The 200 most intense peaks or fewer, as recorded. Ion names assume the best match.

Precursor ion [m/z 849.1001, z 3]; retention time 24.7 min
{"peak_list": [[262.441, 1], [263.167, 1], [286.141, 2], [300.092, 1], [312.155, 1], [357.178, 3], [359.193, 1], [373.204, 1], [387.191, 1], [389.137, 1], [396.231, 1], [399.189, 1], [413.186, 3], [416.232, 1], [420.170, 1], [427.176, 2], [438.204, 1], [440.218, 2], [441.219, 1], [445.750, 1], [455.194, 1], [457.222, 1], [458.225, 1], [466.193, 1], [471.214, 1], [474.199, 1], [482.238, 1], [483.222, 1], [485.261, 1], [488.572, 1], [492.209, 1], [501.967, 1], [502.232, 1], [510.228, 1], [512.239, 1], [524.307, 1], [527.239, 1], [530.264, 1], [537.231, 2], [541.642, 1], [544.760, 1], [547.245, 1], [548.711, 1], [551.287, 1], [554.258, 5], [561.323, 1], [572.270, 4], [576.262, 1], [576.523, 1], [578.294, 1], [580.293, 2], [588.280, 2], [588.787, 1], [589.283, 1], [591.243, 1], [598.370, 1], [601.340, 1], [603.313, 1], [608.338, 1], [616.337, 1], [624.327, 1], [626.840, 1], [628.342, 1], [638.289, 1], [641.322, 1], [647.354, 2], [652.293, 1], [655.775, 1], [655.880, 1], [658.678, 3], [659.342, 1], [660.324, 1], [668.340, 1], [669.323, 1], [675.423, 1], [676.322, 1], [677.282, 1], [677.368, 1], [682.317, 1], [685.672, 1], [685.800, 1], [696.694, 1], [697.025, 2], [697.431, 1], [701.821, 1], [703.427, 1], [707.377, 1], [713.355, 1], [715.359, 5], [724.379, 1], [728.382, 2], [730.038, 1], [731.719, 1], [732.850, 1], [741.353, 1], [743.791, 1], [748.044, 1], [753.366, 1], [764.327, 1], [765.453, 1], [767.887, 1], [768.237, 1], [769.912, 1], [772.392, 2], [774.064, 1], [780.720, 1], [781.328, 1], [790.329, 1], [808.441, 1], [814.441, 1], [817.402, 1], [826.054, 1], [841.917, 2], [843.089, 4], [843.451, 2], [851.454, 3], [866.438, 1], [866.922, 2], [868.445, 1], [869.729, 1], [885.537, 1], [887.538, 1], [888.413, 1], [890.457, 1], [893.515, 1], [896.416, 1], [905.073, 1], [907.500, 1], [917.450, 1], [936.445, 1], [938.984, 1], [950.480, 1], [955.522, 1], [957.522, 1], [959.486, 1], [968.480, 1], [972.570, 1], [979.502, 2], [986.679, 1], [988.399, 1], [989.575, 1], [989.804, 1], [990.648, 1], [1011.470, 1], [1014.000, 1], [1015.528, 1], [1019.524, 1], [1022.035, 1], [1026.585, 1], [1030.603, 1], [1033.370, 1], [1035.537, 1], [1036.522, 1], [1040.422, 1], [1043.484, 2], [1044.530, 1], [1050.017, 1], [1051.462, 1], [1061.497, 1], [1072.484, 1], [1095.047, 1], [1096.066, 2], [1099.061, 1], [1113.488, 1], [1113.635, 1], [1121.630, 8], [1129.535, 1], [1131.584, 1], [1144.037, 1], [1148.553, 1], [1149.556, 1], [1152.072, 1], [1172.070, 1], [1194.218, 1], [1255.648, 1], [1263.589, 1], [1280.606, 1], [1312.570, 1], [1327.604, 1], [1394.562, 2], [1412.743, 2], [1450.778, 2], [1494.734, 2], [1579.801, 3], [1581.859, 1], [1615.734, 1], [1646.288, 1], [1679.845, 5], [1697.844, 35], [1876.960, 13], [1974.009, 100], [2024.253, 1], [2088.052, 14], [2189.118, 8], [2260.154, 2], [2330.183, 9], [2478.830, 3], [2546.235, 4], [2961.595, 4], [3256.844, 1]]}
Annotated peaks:
m/z 1974.009: y18
m/z 2088.052: y19
m/z 1876.960: y17
m/z 2189.118: y20
m/z 554.258: b6-H2O
m/z 572.270: b6
m/z 843.089: precursor-H2O+++
m/z 357.178: b4
m/z 440.218: b5-H2O
m/z 1450.778: y13
m/z 286.141: b3
m/z 2260.154: y21
m/z 669.323: b7
m/z 373.204: y3
m/z 1035.537: y19-H2O++
m/z 890.457: y16++
m/z 1014.000: b20-NH3++
m/z 652.293: b7-NH3
m/z 1044.530: y19++
m/z 677.368: y12++
m/z 1095.047: y20++
m/z 441.219: b5-H2O isotope
m/z 955.522: y8
m/z 938.984: y17++
Best hit: DVAATNPPEAEPVAVEEPKVEEPK
Confidence: 0.90
Modifications: none; Chemical formula: C111H177N27O41; Calculated mass: 2544.2595 Da; Backbone bonds with an ion: 10 of 23; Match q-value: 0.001; Observed mass: 2544.278 Da; Specificity: one end was not made by the enzyme; Stretches of unproven order: D1-A3, E9-E11, V13-E16, E17-E21, E22-K24

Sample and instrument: The sample originates from Phytophthora nicotianae. Recorded for this sample: material: zoospore flagella membrane fraction; time: zoospore stage; medium: V8 liquid medium, then 2% water agar for 7 days, zoospores released in water; extract: membrane-enriched (Mem-PER), SDS-PAGE gel band in-gel tryptic digest. Digestion: trypsin. Analysis was carried out on timsTOF Pro.